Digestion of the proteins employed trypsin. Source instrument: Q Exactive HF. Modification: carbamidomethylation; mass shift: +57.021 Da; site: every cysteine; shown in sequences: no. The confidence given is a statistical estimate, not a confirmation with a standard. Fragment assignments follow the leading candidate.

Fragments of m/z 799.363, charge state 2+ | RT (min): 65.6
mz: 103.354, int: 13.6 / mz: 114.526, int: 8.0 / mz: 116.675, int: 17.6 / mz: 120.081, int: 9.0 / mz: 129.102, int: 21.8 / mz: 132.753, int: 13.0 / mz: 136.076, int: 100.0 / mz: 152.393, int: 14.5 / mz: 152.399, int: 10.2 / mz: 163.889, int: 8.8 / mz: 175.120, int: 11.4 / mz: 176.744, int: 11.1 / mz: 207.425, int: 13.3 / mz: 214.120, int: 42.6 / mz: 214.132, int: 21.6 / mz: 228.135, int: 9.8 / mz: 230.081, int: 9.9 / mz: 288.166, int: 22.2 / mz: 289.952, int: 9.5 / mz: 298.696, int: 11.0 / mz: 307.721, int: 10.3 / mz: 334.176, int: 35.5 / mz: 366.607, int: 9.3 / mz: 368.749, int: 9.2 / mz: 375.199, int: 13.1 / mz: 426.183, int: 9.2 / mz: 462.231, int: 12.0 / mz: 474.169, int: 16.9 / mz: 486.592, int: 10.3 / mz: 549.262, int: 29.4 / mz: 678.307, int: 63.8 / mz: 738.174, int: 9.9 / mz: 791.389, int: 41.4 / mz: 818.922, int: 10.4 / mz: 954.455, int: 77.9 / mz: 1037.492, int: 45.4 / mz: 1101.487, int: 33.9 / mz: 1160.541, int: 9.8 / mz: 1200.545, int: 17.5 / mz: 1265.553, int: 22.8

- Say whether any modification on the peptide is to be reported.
  Affirmative: oxidation on M5 and oxidation on P12.

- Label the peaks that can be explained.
  136.076 (imm(Y)), 175.120 (y1), 288.166 (y2), 334.176 (b3), 375.199 (y3), 462.231 (y4), 474.169 (int(YYM(ox))), 549.262 (y5), 678.307 (y6), 791.389 (y7), 954.455 (y8), 1037.492 (y9-CH4SO), 1101.487 (y9), 1200.545 (y10-CH4SO)

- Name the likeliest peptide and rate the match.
  LGYYM(ox)YIESSSP(ox)R
Confidence: 90%

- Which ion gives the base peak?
  m/z 136.076 represents imm(Y), namely the immonium ion of tyrosine.

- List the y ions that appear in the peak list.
  y1, y2, y3, y4, y5, y6, y7, y8 and y9.

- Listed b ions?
  b3.

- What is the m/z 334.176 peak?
  m/z 334.176 is identified as b3, representing the first 3 residues (LGY), charge 1+.